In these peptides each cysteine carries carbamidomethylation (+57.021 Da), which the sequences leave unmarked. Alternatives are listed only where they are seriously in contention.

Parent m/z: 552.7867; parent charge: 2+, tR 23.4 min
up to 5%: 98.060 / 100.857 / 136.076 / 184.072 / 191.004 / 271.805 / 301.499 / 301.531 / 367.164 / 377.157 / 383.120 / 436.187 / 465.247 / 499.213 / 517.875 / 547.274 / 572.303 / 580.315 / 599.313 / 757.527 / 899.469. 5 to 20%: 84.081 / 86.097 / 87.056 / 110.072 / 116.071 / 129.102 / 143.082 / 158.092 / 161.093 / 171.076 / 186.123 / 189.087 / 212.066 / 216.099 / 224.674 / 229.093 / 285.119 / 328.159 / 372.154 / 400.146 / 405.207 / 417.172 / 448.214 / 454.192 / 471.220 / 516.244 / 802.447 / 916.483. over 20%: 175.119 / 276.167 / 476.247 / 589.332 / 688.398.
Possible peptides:
1) STNNVIAETR 99%
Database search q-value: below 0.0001
Precursor neutral mass: 1103.559 Da
Peak labels:
y1+: 175.119
y2+: 276.167
y3+: 405.207
y4+: 476.247
y5+: 589.332
y6+: 688.398
y7+: 802.447
y8+: 916.483
b2+: 189.087
b4+: 417.172
b5+: 516.244
y1-NH3+: 158.092
y5-NH3+: 572.303
y8-NH3+: 899.469
b2-H2O+: 171.076
b3-H2O+: 285.119
b4-NH3+: 400.146
b5-NH3+: 499.213
a2+: 161.093
int. TN: 216.099
int. NN: 229.093
immonium L/I: 86.097
immonium N: 87.056

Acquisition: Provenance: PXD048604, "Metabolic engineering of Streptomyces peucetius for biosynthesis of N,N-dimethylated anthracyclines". The sample under study is from Streptomyces peucetius subsp. caesius. Digestion protease: trypsin. Fragmentation: HCD; instrument: Q Exactive HF.